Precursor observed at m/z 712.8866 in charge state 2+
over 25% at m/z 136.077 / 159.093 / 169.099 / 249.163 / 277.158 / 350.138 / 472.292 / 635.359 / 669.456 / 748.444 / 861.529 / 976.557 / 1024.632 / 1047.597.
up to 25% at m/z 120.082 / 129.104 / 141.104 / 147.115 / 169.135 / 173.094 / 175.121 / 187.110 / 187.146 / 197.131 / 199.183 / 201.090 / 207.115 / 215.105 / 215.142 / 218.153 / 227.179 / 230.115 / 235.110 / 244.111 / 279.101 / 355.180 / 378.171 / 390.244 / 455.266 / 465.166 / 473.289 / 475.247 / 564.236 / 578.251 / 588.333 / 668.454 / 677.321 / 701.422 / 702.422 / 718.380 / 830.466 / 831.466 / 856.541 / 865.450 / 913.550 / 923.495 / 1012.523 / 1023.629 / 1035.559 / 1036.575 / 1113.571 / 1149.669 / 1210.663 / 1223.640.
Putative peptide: VDYADLLYPSIR
Reliability: 99%
Alternative assignments: none in contention
PTMs: none
Elemental formula: C66H101N15O20
Theoretical neutral mass: 1423.7347 Da
Share of listed intensity explained: 49%
Bond coverage: 8 of 11
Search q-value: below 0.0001
Matched peaks:
136.077 immonium Y
635.359 y5
472.292 y4
748.444 y6
976.557 y8
861.529 y7
350.138 int. DYA
1047.597 y9
215.105 b2
378.171 b3
175.121 y1
465.166 int. DYAD
1210.663 y10
235.110 int. YA
279.101 int. DY
455.266 y4-NH3
199.183 int. LL-CO
677.321 b6
187.110 a2
207.115 int. YA-CO
564.236 b5
227.179 int. LL
Likely also present: LYLLSNDYLIAK [z=2] - y1 147.115, y2 218.153, b2 277.158, b3 390.244, y8 923.495, y9 1036.575, y10 1149.669

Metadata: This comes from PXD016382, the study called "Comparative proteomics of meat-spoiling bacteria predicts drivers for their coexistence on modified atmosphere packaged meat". Sample details: material: bacterial cells; medium: meat simulation medium; time: exponential growth phase. The sample was digested using trypsin. MS2 spectra: HCD, acquired on Q Exactive HF-X.